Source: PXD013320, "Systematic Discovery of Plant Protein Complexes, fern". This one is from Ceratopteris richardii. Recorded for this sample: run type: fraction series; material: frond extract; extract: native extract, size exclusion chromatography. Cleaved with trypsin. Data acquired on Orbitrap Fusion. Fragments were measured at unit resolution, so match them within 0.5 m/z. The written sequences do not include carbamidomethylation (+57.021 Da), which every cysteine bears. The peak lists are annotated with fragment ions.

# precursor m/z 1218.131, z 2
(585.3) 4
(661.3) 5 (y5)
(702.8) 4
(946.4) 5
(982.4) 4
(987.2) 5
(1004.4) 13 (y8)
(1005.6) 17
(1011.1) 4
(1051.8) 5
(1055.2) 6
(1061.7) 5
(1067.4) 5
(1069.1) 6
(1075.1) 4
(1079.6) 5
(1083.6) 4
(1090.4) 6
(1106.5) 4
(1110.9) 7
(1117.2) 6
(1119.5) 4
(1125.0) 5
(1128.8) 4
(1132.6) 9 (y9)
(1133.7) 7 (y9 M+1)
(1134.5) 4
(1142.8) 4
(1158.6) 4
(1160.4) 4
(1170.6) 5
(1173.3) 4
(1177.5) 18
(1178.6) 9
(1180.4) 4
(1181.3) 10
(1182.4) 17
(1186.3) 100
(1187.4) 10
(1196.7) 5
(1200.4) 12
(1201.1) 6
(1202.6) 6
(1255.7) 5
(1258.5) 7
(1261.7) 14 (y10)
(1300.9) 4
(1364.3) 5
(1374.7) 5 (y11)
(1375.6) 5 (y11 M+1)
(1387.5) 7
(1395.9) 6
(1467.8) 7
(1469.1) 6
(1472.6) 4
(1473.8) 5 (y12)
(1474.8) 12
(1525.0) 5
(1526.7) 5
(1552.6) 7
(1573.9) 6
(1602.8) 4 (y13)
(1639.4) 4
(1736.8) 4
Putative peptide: [Acetyl]-ATLAM[Oxidation]ESAEVIEKPVFFPEIR (prob. 90%)
Modifications: acetylation on the N-terminus and oxidation on M5
Explained intensity: 14%
Backbone bonds with an ion: 7 of 20
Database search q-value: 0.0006
Protein: Uncharacterized protein (KP509_35G007700, A0A8T2QE97)
Protein positions: 2-22
Observed mass: 2434.247 Da